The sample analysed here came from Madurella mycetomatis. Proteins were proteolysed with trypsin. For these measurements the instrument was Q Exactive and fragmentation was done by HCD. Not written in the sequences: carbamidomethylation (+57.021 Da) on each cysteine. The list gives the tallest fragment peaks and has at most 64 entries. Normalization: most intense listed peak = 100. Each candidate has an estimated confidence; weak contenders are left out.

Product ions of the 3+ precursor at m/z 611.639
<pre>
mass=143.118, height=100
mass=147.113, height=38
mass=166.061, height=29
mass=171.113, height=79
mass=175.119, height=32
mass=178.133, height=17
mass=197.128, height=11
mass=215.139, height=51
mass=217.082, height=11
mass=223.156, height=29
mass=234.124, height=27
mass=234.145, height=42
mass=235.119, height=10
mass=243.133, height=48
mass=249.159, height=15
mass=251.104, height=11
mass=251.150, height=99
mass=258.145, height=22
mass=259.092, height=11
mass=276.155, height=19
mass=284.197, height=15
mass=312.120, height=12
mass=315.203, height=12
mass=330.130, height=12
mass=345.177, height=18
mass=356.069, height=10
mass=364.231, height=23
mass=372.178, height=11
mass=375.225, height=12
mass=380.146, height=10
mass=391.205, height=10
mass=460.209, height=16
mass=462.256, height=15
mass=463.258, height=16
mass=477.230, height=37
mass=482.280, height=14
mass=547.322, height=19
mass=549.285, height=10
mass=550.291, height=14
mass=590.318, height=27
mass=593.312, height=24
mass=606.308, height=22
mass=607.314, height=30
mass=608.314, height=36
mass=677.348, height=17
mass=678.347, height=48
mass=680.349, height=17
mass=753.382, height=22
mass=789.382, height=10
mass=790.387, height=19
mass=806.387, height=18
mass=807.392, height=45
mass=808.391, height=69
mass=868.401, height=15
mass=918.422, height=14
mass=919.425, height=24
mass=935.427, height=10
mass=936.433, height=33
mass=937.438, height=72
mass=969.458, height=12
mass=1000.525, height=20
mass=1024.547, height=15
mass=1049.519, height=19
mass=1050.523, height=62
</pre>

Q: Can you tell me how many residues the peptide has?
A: Residue count: 15.

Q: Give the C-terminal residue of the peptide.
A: K (lysine).

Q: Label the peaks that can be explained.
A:
m/z 147.113: y1
m/z 223.156: a2
m/z 234.145: y2
m/z 251.150: b2
m/z 345.177: y3-H2O
m/z 364.231: b3
m/z 380.146: int. TDY
m/z 460.209: y4-NH3
m/z 477.230: y4
m/z 590.318: y5
m/z 753.382: y6
m/z 868.401: y7
m/z 969.458: y8

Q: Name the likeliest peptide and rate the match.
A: LHLKDEQTDYLNESK (very high, 99%)

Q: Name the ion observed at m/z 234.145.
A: At m/z 234.145 the ion is y2, which denotes the last 2 residues (SK), charge 1+.

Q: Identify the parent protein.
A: Heat shock protein 90 (MMYC01_207924, A0A175VT02), residues 174 to 188.